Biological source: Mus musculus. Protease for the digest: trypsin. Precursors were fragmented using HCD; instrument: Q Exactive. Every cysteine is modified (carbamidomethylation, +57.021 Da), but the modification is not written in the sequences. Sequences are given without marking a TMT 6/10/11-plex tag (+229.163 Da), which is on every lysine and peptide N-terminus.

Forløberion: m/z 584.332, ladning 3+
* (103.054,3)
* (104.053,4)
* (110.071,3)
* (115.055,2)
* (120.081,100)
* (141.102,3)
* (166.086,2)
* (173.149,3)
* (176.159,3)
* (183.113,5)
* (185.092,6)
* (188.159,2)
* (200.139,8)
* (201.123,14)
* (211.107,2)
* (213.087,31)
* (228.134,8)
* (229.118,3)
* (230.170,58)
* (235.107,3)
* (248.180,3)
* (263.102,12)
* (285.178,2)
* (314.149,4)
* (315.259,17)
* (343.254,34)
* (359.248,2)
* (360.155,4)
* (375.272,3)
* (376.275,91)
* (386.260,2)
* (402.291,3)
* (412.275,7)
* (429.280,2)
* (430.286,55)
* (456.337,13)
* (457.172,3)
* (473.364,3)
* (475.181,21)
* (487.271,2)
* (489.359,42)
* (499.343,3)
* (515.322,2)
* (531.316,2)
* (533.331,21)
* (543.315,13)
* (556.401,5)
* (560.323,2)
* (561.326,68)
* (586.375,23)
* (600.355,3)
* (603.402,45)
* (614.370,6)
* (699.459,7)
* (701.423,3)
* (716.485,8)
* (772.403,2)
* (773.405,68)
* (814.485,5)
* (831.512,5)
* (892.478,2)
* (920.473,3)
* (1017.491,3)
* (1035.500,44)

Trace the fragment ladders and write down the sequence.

Given a precursor m/z of 584.332 and a charge of 3+, the neutral mass equals 1749.974 Da.

y-ion ladder, read starting at the C-terminus, from H2O plus a proton (19.018):
y1 376.275: +357.257 = K(+229.16)
y2 489.359: +113.084 = L/I
y3 603.402: +114.043 = N
y4 716.485: +113.083 = L/I
y5 831.512: +115.027 = D
Subtracting the last y ion from MH+: 919.47 = an open gap

We read the b series from the N-terminus, starting from a proton (1.007):
b1 343.254: +342.247 = L/I with the terminal +229.16
b2 430.286: +87.032 = S
b3 561.326: +131.040 = M
b5 773.405: +212.079 = a mass that would fit D + P
b6 920.473: +147.068 = F
b7 1035.500: +115.027 = D

Together the steps give LSM(212.079 Da)FDLNLK, with each open stretch written as its mass. Leu and Ile weigh the same, so both are written L.

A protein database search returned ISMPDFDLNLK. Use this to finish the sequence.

PD weighs 212.080, for the gap of 212.079.
The whole peptide comes to 1749.974 Da, against 1749.974 measured.

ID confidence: confident
Assigned peaks: {"y1": 376.275, "y2": 489.359, "y3": 603.402, "y4": 716.485, "y5": 831.512, "b1": 343.254, "b2": 430.286, "b3": 561.326, "b5": 773.405, "b6": 920.473, "b7": 1035.500, "y1-NH3": 359.248, "y3-NH3": 586.375, "y4-NH3": 699.459, "y5-NH3": 814.485, "b2-H2O": 412.275, "b3-H2O": 543.315, "b7-H2O": 1017.491, "a1": 315.259, "a2": 402.291, "a3": 533.331, "a6": 892.478, "internal PD-CO": 185.092, "internal LN-CO": 200.139, "internal DL-CO": 201.123, "internal PD": 213.087, "internal LN": 228.134, "internal DL": 229.118, "internal DF-CO": 235.107, "internal DF": 263.102, "internal PDF": 360.155, "internal PDFD": 475.181, "Imm-M": 104.053, "Imm-F": 120.081, "tag ion": 230.170}